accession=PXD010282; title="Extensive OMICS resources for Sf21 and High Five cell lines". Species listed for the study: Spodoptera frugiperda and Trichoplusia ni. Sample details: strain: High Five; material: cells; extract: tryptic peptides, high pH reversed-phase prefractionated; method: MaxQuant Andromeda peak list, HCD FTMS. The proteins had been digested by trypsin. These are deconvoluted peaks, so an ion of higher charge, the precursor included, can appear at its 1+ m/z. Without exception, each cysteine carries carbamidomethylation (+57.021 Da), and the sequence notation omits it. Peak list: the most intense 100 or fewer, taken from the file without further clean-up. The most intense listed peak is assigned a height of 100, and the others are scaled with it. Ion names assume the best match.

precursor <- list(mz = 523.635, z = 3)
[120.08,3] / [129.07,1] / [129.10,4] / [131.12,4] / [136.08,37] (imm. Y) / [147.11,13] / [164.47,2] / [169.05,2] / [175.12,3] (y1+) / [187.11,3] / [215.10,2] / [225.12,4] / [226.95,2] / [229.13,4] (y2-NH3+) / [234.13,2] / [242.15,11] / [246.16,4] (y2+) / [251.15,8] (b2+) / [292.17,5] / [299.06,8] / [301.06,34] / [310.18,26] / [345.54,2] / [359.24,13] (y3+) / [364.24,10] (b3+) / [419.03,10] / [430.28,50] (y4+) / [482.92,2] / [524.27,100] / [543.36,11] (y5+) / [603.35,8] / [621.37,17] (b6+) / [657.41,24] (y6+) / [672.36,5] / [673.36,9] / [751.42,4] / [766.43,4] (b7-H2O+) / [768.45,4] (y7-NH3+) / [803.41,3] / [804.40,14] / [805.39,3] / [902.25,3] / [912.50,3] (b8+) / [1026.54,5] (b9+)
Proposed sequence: IHILGSYQNIALAR
Confidence: 99%
Calculated mass: 1567.8835 Da